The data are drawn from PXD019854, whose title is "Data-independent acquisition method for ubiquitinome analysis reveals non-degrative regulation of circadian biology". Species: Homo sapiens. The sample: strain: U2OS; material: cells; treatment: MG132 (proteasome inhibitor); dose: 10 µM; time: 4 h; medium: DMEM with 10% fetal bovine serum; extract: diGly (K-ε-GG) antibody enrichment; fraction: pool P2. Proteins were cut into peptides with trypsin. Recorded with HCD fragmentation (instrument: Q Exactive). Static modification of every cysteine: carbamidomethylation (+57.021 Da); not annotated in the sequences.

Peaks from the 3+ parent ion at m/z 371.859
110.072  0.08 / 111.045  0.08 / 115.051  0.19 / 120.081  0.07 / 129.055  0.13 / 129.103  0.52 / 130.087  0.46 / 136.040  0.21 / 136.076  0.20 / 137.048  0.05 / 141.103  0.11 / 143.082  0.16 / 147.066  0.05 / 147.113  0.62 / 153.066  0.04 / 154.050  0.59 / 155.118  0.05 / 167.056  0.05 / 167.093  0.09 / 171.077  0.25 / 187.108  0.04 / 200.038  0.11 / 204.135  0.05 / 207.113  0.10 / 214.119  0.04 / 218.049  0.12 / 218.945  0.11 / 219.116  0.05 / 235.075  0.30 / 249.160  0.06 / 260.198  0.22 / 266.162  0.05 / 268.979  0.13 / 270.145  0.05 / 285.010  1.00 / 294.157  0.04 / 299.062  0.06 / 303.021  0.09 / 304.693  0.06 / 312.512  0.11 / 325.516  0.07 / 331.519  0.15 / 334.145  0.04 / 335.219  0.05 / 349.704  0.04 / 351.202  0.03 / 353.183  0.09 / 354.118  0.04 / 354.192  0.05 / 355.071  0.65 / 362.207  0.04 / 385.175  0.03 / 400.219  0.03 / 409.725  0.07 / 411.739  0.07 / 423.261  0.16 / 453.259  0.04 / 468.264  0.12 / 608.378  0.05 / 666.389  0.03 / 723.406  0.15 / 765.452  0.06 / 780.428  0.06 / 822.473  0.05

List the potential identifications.
1) SM(ox)VDK(gg)YLK | 99%

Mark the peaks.
y1-H2O = 129.103, y1-NH3 = 130.087, imm(Y) = 136.076, y1 = 147.113, b2-CH4SO = 171.077, b2 = 235.075, y2 = 260.198, b3-CH4SO = 270.145, b3 = 334.145, b4-CH4SO = 385.175, y3 = 423.261, y5 = 780.428